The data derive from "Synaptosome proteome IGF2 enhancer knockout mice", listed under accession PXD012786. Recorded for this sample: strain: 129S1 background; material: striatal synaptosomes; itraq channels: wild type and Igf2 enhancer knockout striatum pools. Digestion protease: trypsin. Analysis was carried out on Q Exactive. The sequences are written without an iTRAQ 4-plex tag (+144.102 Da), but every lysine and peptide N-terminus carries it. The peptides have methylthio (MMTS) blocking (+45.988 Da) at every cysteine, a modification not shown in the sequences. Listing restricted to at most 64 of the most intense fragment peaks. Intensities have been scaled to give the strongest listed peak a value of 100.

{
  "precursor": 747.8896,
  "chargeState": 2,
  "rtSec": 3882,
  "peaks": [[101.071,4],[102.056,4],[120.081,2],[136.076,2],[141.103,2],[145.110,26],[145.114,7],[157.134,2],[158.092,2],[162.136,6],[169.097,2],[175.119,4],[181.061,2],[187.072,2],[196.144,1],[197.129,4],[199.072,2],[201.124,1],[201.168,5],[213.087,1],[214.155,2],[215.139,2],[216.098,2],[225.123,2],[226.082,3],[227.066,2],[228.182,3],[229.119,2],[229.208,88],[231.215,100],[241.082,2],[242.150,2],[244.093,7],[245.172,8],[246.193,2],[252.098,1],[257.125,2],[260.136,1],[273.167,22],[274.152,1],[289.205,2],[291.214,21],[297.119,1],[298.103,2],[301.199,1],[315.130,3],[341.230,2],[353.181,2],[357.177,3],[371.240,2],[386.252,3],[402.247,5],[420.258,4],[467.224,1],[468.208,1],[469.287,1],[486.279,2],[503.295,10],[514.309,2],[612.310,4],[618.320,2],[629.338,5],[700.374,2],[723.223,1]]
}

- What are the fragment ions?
  immonium Q 101.07, immonium E 102.06, tag ion 145.11, a1 245.17, b1 273.17, y1 291.21, b2 386.25, y2-H2O 402.25, y2 420.26, y3-CH4SO 503.30, b3 514.31, b4-NH3 612.31, y4-CH4SO 618.32, b4 629.34, b5 700.37

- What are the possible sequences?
  QIQDAIDM(ox)EK
Confidence: high

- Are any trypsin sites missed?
  Zero.

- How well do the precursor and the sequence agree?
  A theoretical m/z of 747.8892 puts the error at +0.5 ppm.